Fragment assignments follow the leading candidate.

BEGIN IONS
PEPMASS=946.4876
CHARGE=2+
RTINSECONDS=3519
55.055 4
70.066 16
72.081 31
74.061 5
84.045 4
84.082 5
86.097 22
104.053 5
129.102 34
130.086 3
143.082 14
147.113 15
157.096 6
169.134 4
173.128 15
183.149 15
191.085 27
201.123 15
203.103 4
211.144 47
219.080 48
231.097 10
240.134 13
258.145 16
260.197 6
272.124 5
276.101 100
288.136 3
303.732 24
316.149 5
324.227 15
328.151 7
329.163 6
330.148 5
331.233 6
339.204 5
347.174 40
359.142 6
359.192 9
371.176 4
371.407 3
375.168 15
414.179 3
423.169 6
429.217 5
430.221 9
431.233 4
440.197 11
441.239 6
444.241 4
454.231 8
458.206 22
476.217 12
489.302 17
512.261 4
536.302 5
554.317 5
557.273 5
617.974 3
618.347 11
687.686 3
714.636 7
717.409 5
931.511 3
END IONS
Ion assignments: imm V = 72.08; imm T = 74.06; imm E-H2O = 84.05; imm K-NH3 = 84.08; imm L/I = 86.10; imm M = 104.05; y1-H2O = 129.10; y1-NH3 = 130.09; y1 = 147.11; internal-GV = 157.10; internal-VT-CO = 173.13; a2 = 191.09; internal-VT = 201.12; b2 = 219.08; internal-GVT-H2O = 240.13; internal-GVT = 258.15; y2 = 260.20; internal-VDG = 272.12; b3 = 276.10; internal-MGV = 288.14; internal-TVD = 316.15; y3 = 331.23; a4 = 347.17; b4 = 375.17; b5-H2O = 458.21; b5 = 476.22; y5 = 489.30; b6-H2O = 557.27; y6 = 618.35; y7 = 717.41
Sequences that fit: {"SMGVTVDGVDLTVEGTAIK": "99%"}
Molecular formula: C80H138N20O30S
Calculated monoisotopic mass: 1890.9608 Da
Precursor error: -0.1 ppm
Intensity explained: 64%
Cleavages seen: 10 of 18
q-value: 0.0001
Source protein: Large ribosomal subunit protein uL11 (rplK, A0A3F3H0T5)
Position in protein: 132-150
Organism: Fructobacillus tropaeoli
Stretches of unproven order: S1-M2, V6-T12, G15-T16

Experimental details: This sample is of Fructobacillus tropaeoli origin. The sample: strain: CRL 2034; material: cell-free extract; medium: MRSf; time: 24 h growth; extract: size-exclusion chromatography selenium peak fraction, trypsin digest. The peptides result from digestion with trypsin. Instrument: Q Exactive HF (fragmentation by HCD).